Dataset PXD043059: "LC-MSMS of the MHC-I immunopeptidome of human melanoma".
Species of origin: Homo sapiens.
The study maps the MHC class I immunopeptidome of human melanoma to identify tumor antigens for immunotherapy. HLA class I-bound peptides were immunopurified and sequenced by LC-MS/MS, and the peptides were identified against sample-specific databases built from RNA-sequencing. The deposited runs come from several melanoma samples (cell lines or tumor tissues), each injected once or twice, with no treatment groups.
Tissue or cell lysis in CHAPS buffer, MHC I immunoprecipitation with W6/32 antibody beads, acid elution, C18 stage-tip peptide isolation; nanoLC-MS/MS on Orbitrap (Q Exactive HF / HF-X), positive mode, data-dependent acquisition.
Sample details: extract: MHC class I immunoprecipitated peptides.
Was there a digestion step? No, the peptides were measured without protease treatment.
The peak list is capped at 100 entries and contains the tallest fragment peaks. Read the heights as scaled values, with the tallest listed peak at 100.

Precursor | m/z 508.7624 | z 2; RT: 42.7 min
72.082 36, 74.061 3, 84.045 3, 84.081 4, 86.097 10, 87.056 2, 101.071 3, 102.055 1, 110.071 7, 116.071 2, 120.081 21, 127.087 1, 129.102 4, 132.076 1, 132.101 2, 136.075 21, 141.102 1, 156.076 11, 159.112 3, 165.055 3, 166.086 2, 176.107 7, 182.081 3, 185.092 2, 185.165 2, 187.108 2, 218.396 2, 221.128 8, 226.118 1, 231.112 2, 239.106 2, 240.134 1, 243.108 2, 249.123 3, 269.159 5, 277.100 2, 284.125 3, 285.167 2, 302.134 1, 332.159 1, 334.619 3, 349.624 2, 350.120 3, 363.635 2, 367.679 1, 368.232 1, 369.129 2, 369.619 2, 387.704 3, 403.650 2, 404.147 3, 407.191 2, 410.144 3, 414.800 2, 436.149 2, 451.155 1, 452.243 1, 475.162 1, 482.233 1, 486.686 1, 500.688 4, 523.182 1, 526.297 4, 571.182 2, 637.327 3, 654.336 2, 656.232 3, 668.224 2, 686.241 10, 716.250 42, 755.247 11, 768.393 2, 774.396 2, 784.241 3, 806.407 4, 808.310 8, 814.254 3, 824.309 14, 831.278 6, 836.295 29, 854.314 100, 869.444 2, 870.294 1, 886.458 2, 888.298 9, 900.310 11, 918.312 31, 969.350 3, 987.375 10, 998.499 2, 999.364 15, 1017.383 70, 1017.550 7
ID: FTNQGTVIH - 99%
Modifications: none | Formula: C45H69N13O14 | Error: +1.5 ppm | Cleavages seen: 6 of 8 | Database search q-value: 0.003 | Protein match: Transcription factor BTF3 (BTF3, P20290) | Measured neutral mass: 1015.510 Da
Labelled peaks:
72.08 → Imm-V
74.06 → Imm-T
84.05 → Imm-Q-NH3
86.10 → Imm-L/I
87.06 → Imm-N
101.07 → Imm-Q
110.07 → Imm-H
120.08 → Imm-F
156.08 → y1
221.13 → a2
231.11 → b2-H2O
249.12 → b2
269.16 → y2
368.23 → y3
526.30 → y5
637.33 → y6-NH3
768.39 → y7
869.44 → y8